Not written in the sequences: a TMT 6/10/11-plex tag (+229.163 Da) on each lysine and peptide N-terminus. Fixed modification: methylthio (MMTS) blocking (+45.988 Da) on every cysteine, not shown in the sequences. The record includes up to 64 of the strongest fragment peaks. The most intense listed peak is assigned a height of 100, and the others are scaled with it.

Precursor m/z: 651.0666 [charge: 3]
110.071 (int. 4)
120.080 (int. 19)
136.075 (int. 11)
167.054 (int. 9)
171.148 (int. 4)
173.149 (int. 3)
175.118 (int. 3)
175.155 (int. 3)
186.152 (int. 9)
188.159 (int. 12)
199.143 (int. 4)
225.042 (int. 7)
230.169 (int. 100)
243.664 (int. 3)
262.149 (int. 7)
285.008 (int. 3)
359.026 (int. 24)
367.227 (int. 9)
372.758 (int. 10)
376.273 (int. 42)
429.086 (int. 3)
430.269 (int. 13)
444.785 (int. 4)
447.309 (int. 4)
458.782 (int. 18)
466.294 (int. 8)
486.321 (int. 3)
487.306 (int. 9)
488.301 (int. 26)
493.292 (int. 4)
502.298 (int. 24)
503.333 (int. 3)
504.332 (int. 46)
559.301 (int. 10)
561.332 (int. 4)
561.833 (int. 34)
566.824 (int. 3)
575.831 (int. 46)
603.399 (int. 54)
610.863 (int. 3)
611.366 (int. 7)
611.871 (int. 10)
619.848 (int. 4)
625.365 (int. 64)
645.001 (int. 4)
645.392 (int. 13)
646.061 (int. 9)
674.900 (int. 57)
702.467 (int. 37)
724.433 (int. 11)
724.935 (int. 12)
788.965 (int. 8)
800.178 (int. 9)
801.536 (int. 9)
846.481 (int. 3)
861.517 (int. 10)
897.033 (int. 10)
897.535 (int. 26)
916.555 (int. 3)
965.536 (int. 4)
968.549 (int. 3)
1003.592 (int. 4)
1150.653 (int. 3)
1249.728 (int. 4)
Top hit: GKGASGSFVVVQK
How sure: high, 99%
Modified residues: only the fixed ones
Calculated mass: 1950.1871 Da
Mass error: -4.7 ppm
Explained intensity: 66%
Bonds covered: 8 of 12
Measured neutral mass: 1950.178 Da
Fragment annotation: 120.080 [immonium F], 171.148 [int(VV-CO)], 199.143 [int(VV)], 230.169 [intact tag], 376.273 [y1], 430.269 [b5++], 458.782 [b6++], 466.294 [y6-NH3++], 486.321 [y2-H2O], 487.306 [y2-NH3], 493.292 [b7-H2O++], 502.298 [b7++], 504.332 [y2], 566.824 [b8-H2O++], 575.831 [b8++], 603.399 [y3], 625.365 [b9++], 645.392 [p-NH3+++], 674.900 [b10++], 702.467 [y4], 724.433 [b11++], 724.935 [b11++ isotope], 801.536 [y5], 916.555 [b6], 1003.592 [b7], 1150.653 [b8], 1249.728 [b9]

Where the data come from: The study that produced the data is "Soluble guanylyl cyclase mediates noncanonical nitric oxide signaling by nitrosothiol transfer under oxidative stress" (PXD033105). The study covers Mus musculus and Rattus norvegicus. Digestion protease: trypsin. Tandem mass spectra were obtained on Q Exactive HF.